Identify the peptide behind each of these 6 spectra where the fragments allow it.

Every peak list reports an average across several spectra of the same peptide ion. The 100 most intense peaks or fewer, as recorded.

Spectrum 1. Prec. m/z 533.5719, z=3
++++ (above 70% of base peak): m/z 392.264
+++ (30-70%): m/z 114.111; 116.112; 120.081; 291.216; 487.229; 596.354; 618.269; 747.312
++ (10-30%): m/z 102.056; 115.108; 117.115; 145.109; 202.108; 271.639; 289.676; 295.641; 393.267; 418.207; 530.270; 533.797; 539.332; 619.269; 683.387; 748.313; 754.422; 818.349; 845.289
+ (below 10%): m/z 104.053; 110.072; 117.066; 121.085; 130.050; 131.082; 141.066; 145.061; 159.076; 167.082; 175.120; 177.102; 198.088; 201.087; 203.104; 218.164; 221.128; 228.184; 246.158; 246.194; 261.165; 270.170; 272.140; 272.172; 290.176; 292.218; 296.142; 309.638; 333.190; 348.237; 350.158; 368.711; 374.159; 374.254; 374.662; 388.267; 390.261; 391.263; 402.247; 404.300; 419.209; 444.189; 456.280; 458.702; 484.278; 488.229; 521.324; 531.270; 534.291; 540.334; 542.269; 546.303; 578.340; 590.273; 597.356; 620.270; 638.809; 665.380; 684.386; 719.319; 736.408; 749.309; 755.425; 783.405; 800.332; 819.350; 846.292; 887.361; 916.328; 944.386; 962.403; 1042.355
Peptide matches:
1) [iTRAQ4plex]-TGDS[Phospho]MEASGFTK[iTRAQ4plex] (high, 99%)
Annotation:
392.264  y2
120.081  Imm-F
291.216  y1
618.269  b5-H3PO4
747.312  b6-H3PO4
596.354  y4
114.111  reporter
487.229  b4-H3PO4
116.112  reporter
102.056  Imm-E
683.387  y5
418.207  b3
117.115  reporter
539.332  y3
845.289  b6
115.108  reporter
748.313  b6-H3PO4 iso1
818.349  b7-H3PO4
145.109  cleaved tag
393.267  y2 iso1
619.269  b5-H3PO4 iso1
754.422  y6
289.676  y4-H2O^2+
104.053  Imm-M
597.356  y4 iso1
684.386  y5 iso1
270.170  y3^2+
665.380  y5-H2O
159.076  internal AS
962.403  b9-H3PO4
121.085  Imm-F iso1
540.334  y3 iso1
292.218  y1 iso1
246.158  b1
819.350  b7-H3PO4 iso1
145.061  internal SG
749.309  b6-H3PO4 iso2
846.292  b6 iso1
521.324  y3-H2O
333.190  y5-H2O^2+
141.066  internal AS-H2O
261.165  y3-H2O^2+
374.254  y2-H2O
916.328  b7
201.087  internal EA
419.209  b3 iso1
578.340  y4-H2O
488.229  b4-H3PO4 iso1
620.270  b5-H3PO4 iso2
736.408  y6-H2O
131.082  internal AS-CO
755.425  y6 iso1
117.066  internal SG-CO
290.176  y4-H2O^2+ iso1
218.164  a1
542.269  y9-H3PO4^2+
368.711  y6-H2O^2+

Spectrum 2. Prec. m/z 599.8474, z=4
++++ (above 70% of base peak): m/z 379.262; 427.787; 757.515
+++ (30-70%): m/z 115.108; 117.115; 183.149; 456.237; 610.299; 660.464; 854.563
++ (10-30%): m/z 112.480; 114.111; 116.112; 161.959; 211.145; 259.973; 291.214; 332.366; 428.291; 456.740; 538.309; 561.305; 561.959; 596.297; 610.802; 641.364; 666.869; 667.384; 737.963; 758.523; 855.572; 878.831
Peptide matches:
1) [iTRAQ4plex]-LDERPSS[Phospho]PIPLLPPPK[iTRAQ4plex]K[iTRAQ4plex] (medium, 80%)
2) [iTRAQ4plex]-LDERPS[Phospho]SPIPLLPPPK[iTRAQ4plex]K[iTRAQ4plex] (very low, 10%)
Annotation for the first candidate:
427.787  y5^2+
379.262  y4^2+
757.515  y4
660.464  y3
117.115  reporter
456.237  b7-H3PO4^2+
115.108  reporter
610.299  b9^2+
183.149  internal PI-CO
854.563  y5
116.112  reporter
428.291  y5^2+ iso1
211.145  internal PI
561.305  b9-H3PO4^2+
456.740  b7-H3PO4^2+ iso1
114.111  reporter
610.802  b9^2+ iso1
291.214  y1
758.523  y4 iso1
855.572  y5 iso1

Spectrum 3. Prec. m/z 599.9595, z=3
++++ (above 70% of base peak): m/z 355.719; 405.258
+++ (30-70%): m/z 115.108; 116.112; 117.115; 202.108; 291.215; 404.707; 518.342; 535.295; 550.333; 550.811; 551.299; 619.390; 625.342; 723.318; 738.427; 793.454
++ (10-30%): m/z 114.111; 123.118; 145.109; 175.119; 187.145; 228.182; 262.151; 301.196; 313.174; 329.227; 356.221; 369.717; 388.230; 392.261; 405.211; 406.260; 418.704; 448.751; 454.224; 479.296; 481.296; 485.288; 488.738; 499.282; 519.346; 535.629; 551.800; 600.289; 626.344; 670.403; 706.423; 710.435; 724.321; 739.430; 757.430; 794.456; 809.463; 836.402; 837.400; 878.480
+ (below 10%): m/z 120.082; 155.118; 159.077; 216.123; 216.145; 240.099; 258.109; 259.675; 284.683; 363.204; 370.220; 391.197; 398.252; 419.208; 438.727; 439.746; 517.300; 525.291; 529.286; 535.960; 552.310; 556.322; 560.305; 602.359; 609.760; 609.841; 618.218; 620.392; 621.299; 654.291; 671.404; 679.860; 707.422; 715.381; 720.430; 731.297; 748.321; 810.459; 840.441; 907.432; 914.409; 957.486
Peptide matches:
1) [iTRAQ4plex]-AIS[Phospho]TGS[Phospho]LASSTINK[iTRAQ4plex] (fairly high, 85%)
2) [iTRAQ4plex]-AIST[Phospho]GS[Phospho]LASSTINK[iTRAQ4plex] (very low, 10%)
Annotation for the first candidate:
405.258  y2
291.215  y1
518.342  y3
115.108  reporter
723.318  b6-H3PO4
117.115  reporter
116.112  reporter
619.390  y4
793.454  y6
114.111  reporter
836.402  b7-H3PO4
145.109  cleaved tag
706.423  y5
388.230  y2-NH3
406.260  y2 iso1
724.321  b6-H3PO4 iso1
519.346  y3 iso1
301.196  y4-H2O^2+
329.227  b2
794.456  y6 iso1
837.400  b7-H3PO4 iso1
707.422  y5 iso1
398.252  b3-H3PO4
552.310  y10-H3PO4^2+
907.432  b8-H3PO4
556.322  b5-H3PO4
602.359  y4-NH3
216.145  b1
620.392  y4 iso1
259.675  y3^2+

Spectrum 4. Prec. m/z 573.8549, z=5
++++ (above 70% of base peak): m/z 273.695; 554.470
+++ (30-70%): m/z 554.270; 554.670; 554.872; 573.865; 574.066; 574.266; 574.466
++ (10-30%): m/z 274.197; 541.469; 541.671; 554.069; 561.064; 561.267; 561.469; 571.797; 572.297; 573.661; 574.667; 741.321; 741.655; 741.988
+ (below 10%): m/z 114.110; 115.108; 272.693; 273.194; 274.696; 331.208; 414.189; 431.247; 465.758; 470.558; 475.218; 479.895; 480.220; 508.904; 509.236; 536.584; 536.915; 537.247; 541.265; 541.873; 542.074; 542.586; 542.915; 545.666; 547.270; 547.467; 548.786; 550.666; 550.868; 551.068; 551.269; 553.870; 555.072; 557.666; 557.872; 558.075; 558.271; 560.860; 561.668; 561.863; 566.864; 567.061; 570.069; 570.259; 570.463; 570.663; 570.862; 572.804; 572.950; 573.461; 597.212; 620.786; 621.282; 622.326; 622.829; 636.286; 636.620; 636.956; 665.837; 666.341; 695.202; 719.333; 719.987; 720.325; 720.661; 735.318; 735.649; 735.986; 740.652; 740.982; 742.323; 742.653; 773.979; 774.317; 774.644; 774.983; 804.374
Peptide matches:
1) [iTRAQ4plex]-FRVM[Oxidation]HTQC[Carbamidomethyl]HS[Phospho]TPDS[Phospho]AEDVRK[iTRAQ4plex] (low, 40%)
2) [iTRAQ4plex]-FRVM[Oxidation]HT[Phospho]QC[Carbamidomethyl]HSTPDS[Phospho]AEDVRK[iTRAQ4plex] (very low, 25%)
3) [iTRAQ4plex]-FRVM[Oxidation]HTQC[Carbamidomethyl]HST[Phospho]PDS[Phospho]AEDVRK[iTRAQ4plex] (very low, 20%)
Annotation for the first candidate:
273.695  y3^2+
554.470  p-H3PO4^5+ iso1
554.270  p-H3PO4^5+
554.670  p-H3PO4^5+ iso2
554.872  p-H3PO4^5+ iso3
274.197  y3^2+ iso1
571.797  y9-H3PO4^2+
572.297  y9-H3PO4^2+ iso1
620.786  y9^2+
570.463  p-H2O^5+ iso1
570.663  p-H2O^5+ iso2
431.247  y6^2+
570.259  p-H2O^5+
622.326  y10-H3PO4^2+
570.862  p-H2O^5+ iso3
621.282  y9^2+ iso1
414.189  y9^3+
331.208  y4^2+
465.758  y7-H3PO4^2+
572.804  y9-H3PO4^2+ iso2
274.696  y3^2+ iso2
114.110  reporter
622.829  y10-H3PO4^2+ iso1
115.108  reporter

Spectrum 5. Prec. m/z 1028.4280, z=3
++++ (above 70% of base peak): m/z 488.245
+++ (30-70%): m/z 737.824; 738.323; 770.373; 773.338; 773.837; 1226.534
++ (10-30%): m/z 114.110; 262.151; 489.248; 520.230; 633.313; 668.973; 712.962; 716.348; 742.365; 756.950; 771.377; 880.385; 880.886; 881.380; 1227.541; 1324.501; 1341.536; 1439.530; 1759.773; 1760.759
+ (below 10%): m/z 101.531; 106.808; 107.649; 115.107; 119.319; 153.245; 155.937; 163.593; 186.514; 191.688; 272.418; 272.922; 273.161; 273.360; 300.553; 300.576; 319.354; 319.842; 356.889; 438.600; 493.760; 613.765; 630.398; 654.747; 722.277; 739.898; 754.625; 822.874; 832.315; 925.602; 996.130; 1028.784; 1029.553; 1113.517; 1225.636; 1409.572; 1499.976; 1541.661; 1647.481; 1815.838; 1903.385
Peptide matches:
1) [iTRAQ4plex]-QSC[Carbamidomethyl]LHPFTEDDAVDPNDS[Phospho]DIDPESR (fairly high, 90%)
Annotation:
488.245  y4
770.373  b5
737.824  b11^2+
773.837  b12^2+ iso1
738.323  b11^2+ iso1
773.338  b12^2+
633.313  b4
771.377  b5 iso1
880.385  b14^2+
880.886  b14^2+ iso1
262.151  y2
489.248  y4 iso1
1759.773  b14
1439.530  y12
881.380  b14^2+ iso2
1324.501  y11
520.230  b3
716.348  y6
114.110  reporter
1760.759  b14 iso1
822.874  b13^2+
613.765  y11-H3PO4^2+
115.107  reporter

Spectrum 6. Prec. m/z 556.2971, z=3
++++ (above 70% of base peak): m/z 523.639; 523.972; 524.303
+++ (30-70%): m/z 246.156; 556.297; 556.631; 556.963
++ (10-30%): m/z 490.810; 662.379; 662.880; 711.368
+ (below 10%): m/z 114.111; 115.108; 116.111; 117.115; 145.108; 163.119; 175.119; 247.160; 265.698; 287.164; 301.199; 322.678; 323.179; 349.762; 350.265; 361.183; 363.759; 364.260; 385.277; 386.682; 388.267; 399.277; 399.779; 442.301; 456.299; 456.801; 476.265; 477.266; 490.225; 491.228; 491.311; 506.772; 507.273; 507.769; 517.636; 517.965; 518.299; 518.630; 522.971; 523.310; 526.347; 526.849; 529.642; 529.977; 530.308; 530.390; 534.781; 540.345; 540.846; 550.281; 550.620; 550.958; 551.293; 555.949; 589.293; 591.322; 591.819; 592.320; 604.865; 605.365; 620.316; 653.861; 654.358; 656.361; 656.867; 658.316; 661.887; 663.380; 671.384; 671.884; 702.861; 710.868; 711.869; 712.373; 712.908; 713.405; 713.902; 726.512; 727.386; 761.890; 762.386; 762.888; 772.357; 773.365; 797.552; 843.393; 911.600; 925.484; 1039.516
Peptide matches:
1) [iTRAQ4plex]-LK[iTRAQ4plex]PVANS[Phospho]VEDAR (high, 99%)
Annotation:
523.639  p-H3PO4^3+
523.972  p-H3PO4^3+ iso1
524.303  p-H3PO4^3+ iso2
556.297  p^3+
556.631  p^3+ iso1
246.156  y2
556.963  p^3+ iso2
662.379  b10-H3PO4^2+
662.880  b10-H3PO4^2+ iso1
490.810  b7-H3PO4^2+
711.368  b10^2+
363.759  b4^2+
456.299  b6^2+
399.277  b5^2+
550.620  p-NH3^3+
491.311  b7-H3PO4^2+ iso1
540.345  b8-H3PO4^2+
711.869  b10^2+ iso1
490.225  y4
663.380  b10-H3PO4^2+ iso2
456.801  b6^2+ iso1
530.390  b2
589.293  y5
658.316  y6-H3PO4
540.846  b8-H3PO4^2+ iso1
550.958  p-NH3^3+ iso1
247.160  y2 iso1
116.111  reporter
265.698  b2^2+
604.865  b9-H3PO4^2+
772.357  y7-H3PO4
117.115  reporter
843.393  y8-H3PO4
656.361  y11-H3PO4^2+
115.108  reporter
399.779  b5^2+ iso1
364.260  b4^2+ iso1
726.512  b4
175.119  y1
797.552  b5
114.111  reporter
653.861  b9^2+
361.183  y3
656.867  y11-H3PO4^2+ iso1
773.365  y7-H3PO4 iso1
386.682  y7-H3PO4^2+
605.365  b9-H3PO4^2+ iso1
145.108  cleaved tag
1039.516  y10-H3PO4
551.293  p-NH3^3+ iso2
654.358  b9^2+ iso1
712.373  b10^2+ iso2
491.228  y4 iso1
702.861  b10-NH3^2+
911.600  b6

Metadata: The sample comes from Mus musculus. Fragmentation: HCD.